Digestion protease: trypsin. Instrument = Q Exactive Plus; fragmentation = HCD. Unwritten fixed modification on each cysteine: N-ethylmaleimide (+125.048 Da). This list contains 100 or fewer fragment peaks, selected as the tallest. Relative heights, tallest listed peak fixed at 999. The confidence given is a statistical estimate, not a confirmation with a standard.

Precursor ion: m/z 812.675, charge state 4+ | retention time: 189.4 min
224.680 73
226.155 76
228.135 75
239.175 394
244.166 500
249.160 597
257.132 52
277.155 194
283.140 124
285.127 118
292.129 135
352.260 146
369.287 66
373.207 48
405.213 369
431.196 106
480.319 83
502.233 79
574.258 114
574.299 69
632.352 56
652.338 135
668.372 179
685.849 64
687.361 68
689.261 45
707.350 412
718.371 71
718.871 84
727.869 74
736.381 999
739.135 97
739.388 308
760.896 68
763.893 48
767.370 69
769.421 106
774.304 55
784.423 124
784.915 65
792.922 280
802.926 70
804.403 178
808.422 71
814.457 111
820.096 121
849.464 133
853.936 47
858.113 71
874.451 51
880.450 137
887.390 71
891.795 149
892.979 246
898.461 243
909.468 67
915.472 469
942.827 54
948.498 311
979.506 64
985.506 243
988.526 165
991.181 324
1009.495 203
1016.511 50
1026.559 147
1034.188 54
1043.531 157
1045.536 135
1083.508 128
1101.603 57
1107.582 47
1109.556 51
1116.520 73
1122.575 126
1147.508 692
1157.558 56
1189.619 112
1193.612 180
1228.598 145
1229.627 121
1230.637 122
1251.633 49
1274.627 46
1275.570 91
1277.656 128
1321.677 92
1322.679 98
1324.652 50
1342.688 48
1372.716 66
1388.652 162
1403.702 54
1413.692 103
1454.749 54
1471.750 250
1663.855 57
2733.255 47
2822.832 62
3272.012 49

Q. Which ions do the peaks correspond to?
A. 244.166: y2 +PK | 668.372: y7 | 769.421: y8 +T | 898.461: y9 +E | 1026.559: y10 +K | 1189.619: y11 +Y | 652.338: y12 2+ +N | 1471.750: y14 +PA | 736.381: y14 2+ | 792.922: y15 2+ +L | 849.464: y16 2+ +I | 892.979: y17 2+ +S | 1043.531: y19 2+ +DW | 1107.582: y20 2+ +K | 820.096: y22 3+ +PF | 858.113: y23 3+ +N | 891.795: y24 3+ +T | 1372.716: y25 2+ +A | 915.472: y25 3+ | 948.498: y26 3+ +V | 991.181: y27 3+ +Q | 1045.536: y28 3+ +Y | 277.155: b2 +LY | 405.213: b3 +Q | 1277.656: b11 | 1663.855: b14 +WSI | 226.155: y2-H2O | 880.450: y9-H2O | 727.869: y14-NH3 2+ | 1016.511: b9-H2O | 767.370: b13-NH3 2+ | 249.160: a2 | 808.422: precursor-NH3 4+ | 228.135: int QV | 283.140: int PAN | 292.129: int YQ | 502.233: int DWSI | 574.299: int PANYK

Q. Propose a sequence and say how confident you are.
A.
  LYQVATNPFKDWSILPANYKETPANAAPK, 99%

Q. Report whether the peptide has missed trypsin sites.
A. Uncut after K10 and K20; total 2.

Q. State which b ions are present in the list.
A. b2, b3, b11 and b14.

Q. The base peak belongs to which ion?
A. You are looking at y14 2+ at m/z 736.381, which corresponds to the last 14 residues (PANYKETPANAAPK), charge 2+.